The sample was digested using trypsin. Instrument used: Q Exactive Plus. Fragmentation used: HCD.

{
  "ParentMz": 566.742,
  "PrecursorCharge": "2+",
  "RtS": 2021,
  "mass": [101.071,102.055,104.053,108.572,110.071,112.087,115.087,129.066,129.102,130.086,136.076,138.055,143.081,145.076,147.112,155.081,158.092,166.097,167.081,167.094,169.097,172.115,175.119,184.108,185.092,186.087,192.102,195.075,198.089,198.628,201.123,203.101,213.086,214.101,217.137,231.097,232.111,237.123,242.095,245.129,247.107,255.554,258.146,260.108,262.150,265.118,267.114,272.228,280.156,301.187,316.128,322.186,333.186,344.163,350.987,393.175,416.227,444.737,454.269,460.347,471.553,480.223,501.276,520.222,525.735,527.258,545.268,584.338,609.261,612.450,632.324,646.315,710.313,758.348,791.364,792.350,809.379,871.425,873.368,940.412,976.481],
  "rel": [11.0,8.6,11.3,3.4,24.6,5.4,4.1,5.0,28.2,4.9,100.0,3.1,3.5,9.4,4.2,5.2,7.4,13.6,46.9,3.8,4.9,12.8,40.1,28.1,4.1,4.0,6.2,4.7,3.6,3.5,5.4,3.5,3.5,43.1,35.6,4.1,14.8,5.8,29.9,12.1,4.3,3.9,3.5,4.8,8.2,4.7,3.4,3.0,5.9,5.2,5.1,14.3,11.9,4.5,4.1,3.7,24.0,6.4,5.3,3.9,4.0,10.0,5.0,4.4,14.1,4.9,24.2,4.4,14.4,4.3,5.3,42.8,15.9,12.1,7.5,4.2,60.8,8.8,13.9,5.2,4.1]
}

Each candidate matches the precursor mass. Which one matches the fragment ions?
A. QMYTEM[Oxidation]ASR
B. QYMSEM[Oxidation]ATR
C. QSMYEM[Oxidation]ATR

The answer is A. Compare the matched b and y ions: 8 for A, 2 for B and 1 for C.

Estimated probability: 0.99
What each peak is:
101.071 a1
102.055 Imm-E
104.053 Imm-M
112.087 Imm-R-NH3
136.076 Imm-Y
158.092 y1-NH3
175.119 y1
232.111 a2
242.095 b2-H2O
260.108 b2
262.150 y2
333.186 y3
416.227 y4-CH4SO
480.223 y4
545.268 y5-CH4SO
609.261 y5
646.315 y6-CH4SO
710.313 y6
809.379 y7-CH4SO
873.368 y7
940.412 y8-CH4SO